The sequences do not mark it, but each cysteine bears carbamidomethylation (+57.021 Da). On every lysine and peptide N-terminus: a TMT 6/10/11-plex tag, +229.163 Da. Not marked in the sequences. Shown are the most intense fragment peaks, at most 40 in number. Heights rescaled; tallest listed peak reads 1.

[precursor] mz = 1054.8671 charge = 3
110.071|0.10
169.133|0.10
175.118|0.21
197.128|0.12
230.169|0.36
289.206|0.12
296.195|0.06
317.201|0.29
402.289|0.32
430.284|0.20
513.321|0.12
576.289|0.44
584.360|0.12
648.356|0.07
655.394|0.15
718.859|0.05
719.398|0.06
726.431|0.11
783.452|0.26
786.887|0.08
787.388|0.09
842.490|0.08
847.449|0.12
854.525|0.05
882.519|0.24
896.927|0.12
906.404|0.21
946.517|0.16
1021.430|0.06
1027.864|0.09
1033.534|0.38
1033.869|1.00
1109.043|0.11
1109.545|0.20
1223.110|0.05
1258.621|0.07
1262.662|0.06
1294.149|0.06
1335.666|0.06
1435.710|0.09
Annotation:
| m/z | ion |
|---|---|
| 1033.87 | precursor-CH4SO³⁺ 13C |
| 576.29 | y4 |
| 1033.53 | precursor-CH4SO³⁺ |
| 230.17 | tag ion |
| 402.29 | a2 |
| 317.20 | b1 |
| 783.45 | b7-CH4SO |
| 882.52 | b8-CH4SO |
| 906.40 | y7 |
| 175.12 | y1 |
| 1109.55 | y17²⁺ 13C |
| 430.28 | b2 |
| 946.52 | b8 |
| 655.39 | b5-CH4SO |
| 896.93 | y13²⁺ |
| 513.32 | b3-CH4SO |
| 197.13 | VP internal |
| 847.45 | b7 |
| 584.36 | b4-CH4SO |
| 289.21 | a1 |
| 1109.04 | y17²⁺ |
| 726.43 | b6-CH4SO |
| 169.13 | VP-CO internal |
| 110.07 | Imm-H |
| 1435.71 | y10 |
| 787.39 | y11²⁺ 13C |
| 786.89 | y11²⁺ |
| 648.36 | b4 |
| 296.20 | VPV internal |
| 1294.15 | b21²⁺ |
| 719.40 | b5 |
| 1021.43 | y8 |
Candidates:
  SIM[Oxidation]AAAGVPVVEGYHGKDQSDQCLR [firm]
PTMs: oxidation on M3 | Formula: C129[13C]8H222N36[15N]2O43S2 | Bonds covered: 13 of 24 | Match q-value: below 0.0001 | Protein: Methylcrotonoyl-CoA carboxylase subunit alpha, mitochondrial (Mccc1, Q99MR8) | Location: 164-188 | Observed mass: 3161.579 Da | Order not fixed by the main ion series: M3-A4, A6-G7, P9-E12, G13-Y14, G16-K17, Q19-D21, Q22-L24

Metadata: The analysed material came from Mus musculus. Recorded for this sample: material: CD4+ T cell blasts; extract: streptavidin affinity purification; mixed: p110δ-AviTag vs control pull-down, unstimulated vs TCR-stimulated. The protease here was trypsin. Instrument: Q Exactive Plus, HCD.